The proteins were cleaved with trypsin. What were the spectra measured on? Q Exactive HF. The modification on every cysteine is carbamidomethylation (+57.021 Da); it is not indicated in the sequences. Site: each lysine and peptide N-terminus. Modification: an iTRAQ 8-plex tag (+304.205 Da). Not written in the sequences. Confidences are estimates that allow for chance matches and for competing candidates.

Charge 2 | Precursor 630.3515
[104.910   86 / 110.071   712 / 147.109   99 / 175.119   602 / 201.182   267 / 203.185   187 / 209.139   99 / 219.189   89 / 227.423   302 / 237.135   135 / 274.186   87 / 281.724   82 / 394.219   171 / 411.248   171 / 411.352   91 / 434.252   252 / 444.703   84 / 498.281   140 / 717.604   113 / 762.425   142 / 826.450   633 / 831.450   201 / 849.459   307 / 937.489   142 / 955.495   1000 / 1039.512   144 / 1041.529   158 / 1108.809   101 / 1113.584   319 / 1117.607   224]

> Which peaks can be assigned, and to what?
y1 +R = 175.119 | y2 +V = 274.186 | y3 +H = 411.248 | y4 +S = 498.281 | y8 = 826.450 | b1 +E = 434.252 | b5 = 762.425 | b6 +S = 849.459 | y3-NH3 = 394.219 | b6-H2O = 831.450 | HV-CO internal = 209.139 | HV internal = 237.135 | imm H = 110.071

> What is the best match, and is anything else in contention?
EGSALSHVR (confidence 0.99)

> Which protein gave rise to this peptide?
LSM12 homolog (LSM12, A0A452F456), residues 155 to 163 (shared; other genes: 1).

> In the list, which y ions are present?
y1, y2, y3, y4 and y8.

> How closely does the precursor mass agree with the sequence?
Error -4.1 ppm vs. calculated m/z 630.3541.

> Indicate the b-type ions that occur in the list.
b1, b5 and b6.